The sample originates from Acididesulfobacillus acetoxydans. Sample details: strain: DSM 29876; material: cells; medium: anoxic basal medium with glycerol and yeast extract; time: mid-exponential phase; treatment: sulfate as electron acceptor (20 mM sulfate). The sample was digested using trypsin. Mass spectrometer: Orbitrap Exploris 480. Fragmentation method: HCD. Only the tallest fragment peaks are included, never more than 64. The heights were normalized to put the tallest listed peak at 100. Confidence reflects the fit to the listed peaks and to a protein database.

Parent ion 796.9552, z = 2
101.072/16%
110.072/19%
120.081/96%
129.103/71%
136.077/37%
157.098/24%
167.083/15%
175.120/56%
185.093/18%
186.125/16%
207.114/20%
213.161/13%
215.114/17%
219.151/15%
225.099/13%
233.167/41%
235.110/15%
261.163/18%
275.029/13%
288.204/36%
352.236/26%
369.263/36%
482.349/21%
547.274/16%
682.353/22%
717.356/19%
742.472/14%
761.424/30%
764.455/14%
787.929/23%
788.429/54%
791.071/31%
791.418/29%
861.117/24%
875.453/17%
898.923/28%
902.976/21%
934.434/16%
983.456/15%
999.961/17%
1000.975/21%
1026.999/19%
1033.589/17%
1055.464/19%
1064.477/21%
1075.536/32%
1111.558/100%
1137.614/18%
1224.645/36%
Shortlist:
#1 VLRLPYYQQSLGR (confidence 99%)
Modifications: none
Monoisotopic mass: 1591.8835 Da
Precursor error: +7.8 ppm
Backbone bonds with an ion: 6 of 12
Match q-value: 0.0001
Source protein: Phenylacetate-coenzyme A ligase (DEACI_0825, A0A8S0XCR7)
Taxon: Acididesulfobacillus acetoxydans
Observed mass: 1591.896 Da
Order not shown by the fragments: V1-L2, P5-Y6, Y7-Q8, Q9-G12
Identified fragments:
101.072: imm Q
136.077: imm Y
175.120: y1
213.161: b2
215.114: y2-NH3
352.236: b3-NH3
369.263: b3
482.349: b4
547.274: y9-H2O++
742.472: b6
1033.589: b8
1111.558: y9
1224.645: y10